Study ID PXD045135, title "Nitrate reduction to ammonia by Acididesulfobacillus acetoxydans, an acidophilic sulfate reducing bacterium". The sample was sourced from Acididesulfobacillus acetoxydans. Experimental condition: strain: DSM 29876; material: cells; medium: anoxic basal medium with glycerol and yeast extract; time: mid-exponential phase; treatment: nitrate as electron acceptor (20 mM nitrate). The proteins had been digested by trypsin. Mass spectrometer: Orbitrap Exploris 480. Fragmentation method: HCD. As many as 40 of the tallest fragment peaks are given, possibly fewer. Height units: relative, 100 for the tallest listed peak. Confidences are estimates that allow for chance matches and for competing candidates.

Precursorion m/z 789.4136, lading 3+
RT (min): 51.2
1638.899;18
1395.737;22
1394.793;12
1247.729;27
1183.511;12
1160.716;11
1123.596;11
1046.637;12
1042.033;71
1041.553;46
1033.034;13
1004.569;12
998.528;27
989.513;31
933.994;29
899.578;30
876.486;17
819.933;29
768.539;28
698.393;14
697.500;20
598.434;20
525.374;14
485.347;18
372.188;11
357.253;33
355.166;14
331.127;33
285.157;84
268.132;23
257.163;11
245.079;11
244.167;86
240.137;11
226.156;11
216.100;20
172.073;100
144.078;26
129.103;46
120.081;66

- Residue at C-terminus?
  K (lysine).

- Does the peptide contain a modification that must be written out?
  Nope.

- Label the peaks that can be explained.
  y2+ 244.167 | y3+ 357.253 | y4+ 485.347 | y5+ 598.434 | y6+ 697.500 | y7+ 768.539 | y8+ 899.578 | y9+ 1046.637 | y11+ 1247.729 | y12+ 1394.793 | y14++ 819.933 | y15++ 876.486 | y16++ 933.994 | b2+ 172.073 | b3+ 285.157 | b4+ 372.188 | y1-H2O+ 129.103 | y2-H2O+ 226.156 | y17-NH3++ 989.513 | y18-NH3++ 1033.034 | b3-NH3+ 268.132 | b4-NH3+ 355.166 | a2+ 144.078 | a3+ 257.163 | internal-SQ 216.100 | internal-DE 245.079 | internal-SQD 331.127 | Imm-F 120.081

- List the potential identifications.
  NGLSQDIDEFSNFMAVLKLPK (prob. 99%)